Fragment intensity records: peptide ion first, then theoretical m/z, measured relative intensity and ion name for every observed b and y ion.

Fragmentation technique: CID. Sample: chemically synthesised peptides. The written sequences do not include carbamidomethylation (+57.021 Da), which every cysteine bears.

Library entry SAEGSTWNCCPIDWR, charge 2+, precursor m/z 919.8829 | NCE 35
288.1190 10 b3
345.1405 19 b4
361.1983 707 y2
432.1725 34 b5
476.2252 420 y3
503.7153 7 y7++
533.2202 30 b6
589.3093 30 y4
653.7764 23 y9++
686.3621 999 y5
704.3003 46 y10++
719.2995 68 b7
747.8163 62 y11++
776.3270 218 y12++
833.3424 100 b8
840.8483 363 y13++
846.3927 614 y6
876.3669 32 y14++
993.3730 148 b9
1006.4233 504 y7
1120.4663 925 y8
1153.4037 231 b10
1250.4565 14 b11
1306.5455 495 y9
1363.5405 306 b12
1407.5933 266 y10
1478.5675 475 b13
1494.6252 53 y11
1551.6467 61 y12
1664.6469 119 b14
1680.6893 6 y13

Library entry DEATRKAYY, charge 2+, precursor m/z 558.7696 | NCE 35
182.0812 72 y1
245.0768 283 b2
272.6419 2 y4++
287.1350 2 b5++
316.1139 55 b3
345.1445 369 y2
351.1825 9 b6++
386.7010 94 b7++
401.2163 35 y6++
416.1816 28 y3
417.1616 26 b4
436.7349 564 y7++
468.2327 438 b8++
501.2562 999 y8++
544.2766 65 y4
573.2627 73 b5
700.3777 88 y5
701.3577 281 b6
772.3948 441 b7
801.4254 168 y6
872.4625 217 y7
935.4581 78 b8
1001.5051 2 y8

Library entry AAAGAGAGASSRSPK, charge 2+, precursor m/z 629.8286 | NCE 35
214.1186 62 b3
244.1656 52 y2
271.1401 25 b4
331.1976 41 y3
399.1987 235 b6
430.7329 136 y9++
459.2436 313 y10++
464.7334 94 b12++
470.2358 77 b7
508.2494 29 b13++
523.2729 599 y12++
527.2573 52 b8
558.7914 999 y13++
574.3307 199 y5
594.3100 217 y14++
661.3628 376 y6
732.3999 88 y7
772.3584 67 b11
789.4213 775 y8
860.4584 431 y9
917.4799 561 y10
1045.5385 44 y12
1112.5443 45 b14

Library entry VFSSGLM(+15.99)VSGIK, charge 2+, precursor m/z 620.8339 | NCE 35
247.1441 240 b2
260.1969 14 y2
317.2183 111 y3
325.6807 5 y6++
334.1761 87 b3
404.2504 125 y4
410.7335 11 y8++
421.2082 32 b4
454.2495 25 y9++
478.2296 37 b5
497.7655 323 y10++
503.3188 73 y5
571.2997 223 y11++
591.3137 54 b6
650.3542 109 y6
738.3491 44 b7
763.4382 94 y7
820.4597 225 y8
837.4175 42 b8
907.4918 235 y9
924.4495 103 b9
981.4710 14 b10
994.5237 999 y10
1094.5551 160 b11
1141.5922 15 y11

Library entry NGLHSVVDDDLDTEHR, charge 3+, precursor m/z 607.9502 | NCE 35
172.0717 3 b2
175.1190 21 y1
221.1139 7 y3++
255.1270 3 b5++
271.6377 76 y4++
285.1557 100 b3
312.1779 172 y2
329.1512 95 y5++
354.1954 5 b7++
385.6932 323 y6++
411.7089 48 b8++
422.2146 101 b4
441.2205 106 y3
443.2067 519 y7++
469.2223 49 b9++
500.7202 290 y8++
509.2467 51 b5
526.7358 133 b10++
542.2681 355 y4
558.2336 131 y9++
583.2778 32 b11++
607.7678 13 y10++
640.7913 75 b12++
657.2951 760 y5
657.3021 760 y11++
700.8181 451 y12++
707.3835 110 b7
755.8364 18 b14++
769.3475 999 y13++
770.3792 251 y6
822.4105 125 b8
824.3659 102 b15++
825.8895 38 y14++
854.4003 12 y15++
885.4061 55 y7
937.4374 115 b9
1000.4330 37 y8
1052.4644 352 b10
1115.4600 38 y9
1165.5483 42 b11
1214.5284 15 y10
1280.5753 34 b12
1313.5968 8 y11
1381.6230 3 b13
1510.6656 9 b14

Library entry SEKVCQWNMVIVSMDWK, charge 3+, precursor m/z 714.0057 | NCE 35
217.0819 13 b2
224.6132 6 y3++
290.1334 13 y4++
333.1921 101 y2
345.1768 106 b3
383.1836 47 y6++
439.7257 97 y7++
444.2453 90 b4
448.2191 91 y3
459.7105 61 b7++
489.2599 70 y8++
516.7320 127 b8++
579.2595 975 y4
582.2523 412 b9++
604.2759 95 b5
611.8016 372 y10++
631.7864 579 b10++
666.2916 540 y5
688.3285 680 b11++
704.8412 381 y11++
732.3345 107 b6
737.8627 359 b12++
765.3600 672 y6
768.8705 73 y12++
781.3787 281 b13++
846.8989 43 b14++
848.8859 80 y13++
878.4440 999 y7
898.4200 78 y14++
904.4124 199 b15++
918.4138 108 b7
962.4675 82 y15++
977.5125 322 y8
997.4521 145 b16++
1026.9889 17 y16++
1032.4568 85 b8
1108.5530 83 y9
1163.4972 59 b9
1222.5958 37 y10
1262.5657 66 b10
1375.6497 13 b11
1408.6752 1 y11
1536.7338 1 y12

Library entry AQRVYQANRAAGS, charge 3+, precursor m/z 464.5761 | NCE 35
163.0713 67 y2
200.1030 37 b2
228.1399 11 b4++
234.1084 17 y3
288.1484 10 y6++
305.1456 28 y4
309.6715 104 b5++
323.6670 84 y7++
356.2041 101 b3
373.7008 444 b6++
387.6963 85 y8++
409.2194 278 b7++
455.2725 85 b4
461.2467 7 y5
466.2408 2 b8++
469.2279 1 y9++
518.7621 20 y10++
544.2914 165 b9++
575.2896 365 y6
579.8100 214 b10++
596.8127 343 y11++
615.3286 999 b11++
618.3358 142 b5
643.8392 592 b12++
646.3267 519 y7
660.8420 48 y12++
746.3944 57 b6
774.3853 76 y8
817.4315 19 b7
937.4486 6 y9

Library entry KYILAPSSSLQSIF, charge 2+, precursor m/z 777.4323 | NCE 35
279.1703 17 y2
292.1656 6 b2
366.2024 11 y3
387.2314 21 b7++
405.2496 57 b3
474.2635 4 b9++
494.2609 25 y4
518.3337 229 b4
530.8055 7 b10++
589.3708 999 b5
607.3450 14 y5
638.3508 266 b12++
694.3770 151 y6
694.8928 505 b13++
781.4091 1 y7
860.4876 32 b8
868.4411 11 y8
947.5197 35 b9
965.4938 622 y9
1036.5310 160 y10
1060.6038 47 b10
1149.6150 51 y11
1188.6624 96 b11
1262.6991 16 y12
1275.6943 74 b12
1388.7784 11 b13

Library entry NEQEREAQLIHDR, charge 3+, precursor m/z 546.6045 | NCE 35
175.1190 196 y1
214.1060 91 y3++
244.0928 116 b2
270.6481 105 y4++
290.1459 94 y2
327.1901 105 y5++
329.1512 21 b5++
391.2194 61 y6++
393.6725 54 b6++
427.2048 719 y3
429.1910 176 b7++
491.2592 20 y8++
493.2203 536 b8++
501.1940 93 b4
540.2889 999 y4
569.3098 156 y9++
606.3044 80 b10++
633.8311 73 y10++
653.3729 409 y5
657.2951 22 b5
674.8339 94 b11++
697.8604 768 y11++
732.3473 521 b12++
762.3817 68 y12++
781.4315 116 y6
786.3376 93 b6
852.4686 11 y7
857.3748 153 b7
981.5112 4 y8
985.4333 175 b8
1098.5175 117 b9
1211.6014 52 b10

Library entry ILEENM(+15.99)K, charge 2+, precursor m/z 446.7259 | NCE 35
147.1128 261 y1
227.1754 26 b2
294.1482 999 y2
356.2180 88 b3
390.1838 5 y6++
408.1911 193 y3
485.2606 503 b4
537.2337 31 y4
599.3035 380 b5
666.2763 3 y5
746.3389 381 b6

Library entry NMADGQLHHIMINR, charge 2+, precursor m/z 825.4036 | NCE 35
246.0907 11 b2
289.1619 49 y2
317.1278 26 b3
402.2459 88 y3
432.1548 29 b4
434.1925 2 b8++
460.7478 48 y7++
489.1762 8 b5
502.7220 1 b9++
517.2899 31 y8++
533.2864 480 y4
559.2640 4 b10++
581.3191 14 y9++
609.8298 999 y10++
617.2348 45 b6
624.7842 13 b11++
646.3705 387 y5
667.3433 135 y11++
681.3263 8 b12++
702.8619 278 y12++
730.3188 88 b7
738.3477 14 b13++
768.3821 91 y13++
783.4294 866 y6
867.3777 294 b8
920.4883 705 y7
1004.4366 264 b9
1033.5724 291 y8
1117.5208 381 b10
1161.6310 40 y9
1218.6525 185 y10
1248.5613 115 b11
1333.6793 136 y11
1361.6453 123 b12
1404.7164 59 y12
1475.6882 61 b13
1535.7570 1 y13